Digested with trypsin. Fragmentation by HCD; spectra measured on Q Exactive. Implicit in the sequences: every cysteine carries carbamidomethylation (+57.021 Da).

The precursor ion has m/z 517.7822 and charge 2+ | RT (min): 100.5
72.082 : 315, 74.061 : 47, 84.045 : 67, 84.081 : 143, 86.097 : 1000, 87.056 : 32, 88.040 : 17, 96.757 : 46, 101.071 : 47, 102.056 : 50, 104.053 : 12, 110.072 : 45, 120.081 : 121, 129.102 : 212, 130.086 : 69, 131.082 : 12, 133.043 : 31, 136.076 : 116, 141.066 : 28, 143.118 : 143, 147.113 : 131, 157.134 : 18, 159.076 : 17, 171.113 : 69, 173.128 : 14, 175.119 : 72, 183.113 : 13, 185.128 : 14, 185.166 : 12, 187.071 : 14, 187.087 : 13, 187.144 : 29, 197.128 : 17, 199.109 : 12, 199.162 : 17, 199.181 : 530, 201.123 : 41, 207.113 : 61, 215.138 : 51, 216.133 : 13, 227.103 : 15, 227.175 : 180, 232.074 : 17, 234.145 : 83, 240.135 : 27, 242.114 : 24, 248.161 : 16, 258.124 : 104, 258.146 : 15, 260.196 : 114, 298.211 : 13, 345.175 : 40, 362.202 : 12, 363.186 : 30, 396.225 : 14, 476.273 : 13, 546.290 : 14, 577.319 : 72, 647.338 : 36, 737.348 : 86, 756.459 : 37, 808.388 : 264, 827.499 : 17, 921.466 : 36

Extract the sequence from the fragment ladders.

The precursor m/z of 517.7822 at charge 2+ translates to a neutral mass of 1033.550 Da.

From the C-terminus, the y series, with water plus one proton (19.018) as its origin:
y1 147.113: +128.095 = K
y2 234.145: +87.032 = S
y3 363.186: +129.041 = E
y4 476.273: +113.087 = L/I
y5 577.319: +101.046 = T
y6 737.348: +160.029 = C(+57.02)
y7 808.388: +71.040 = A
y8 921.466: +113.078 = L/I
Intact peptide (MH+) less the final y ion: 113.09 = L/I

Stepping through the b ions from the N-terminus, beginning from a proton (1.007):
b2 227.175: +226.168 = maybe L/I + L/I
b3 298.211: +71.036 = A

LLACTLESK matches; calculated mass 1033.548 Da. These steps cannot tell L from I.

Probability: 0.99
Annotation:
mz,ion
86.097,Imm-L/I
199.181,a2+
808.388,y7+
129.102,y1-H2O+
227.175,b2+
84.081,Imm-K-NH3
147.113,y1+
737.348,y6+
234.145,y2+
577.319,y5+
130.086,y1-NH3+
84.045,Imm-E-H2O
215.138,int(TL)
102.056,Imm-E
74.061,Imm-T
345.175,y3-H2O+
921.466,y8+
133.043,Imm-C(cam)
363.186,y3+
187.144,int(TL-CO)
157.134,int(LA-CO)
232.074,int(AC)
197.128,int(TL-H2O)
185.128,int(LA)
476.273,y4+
216.133,y2-H2O+
298.211,b3+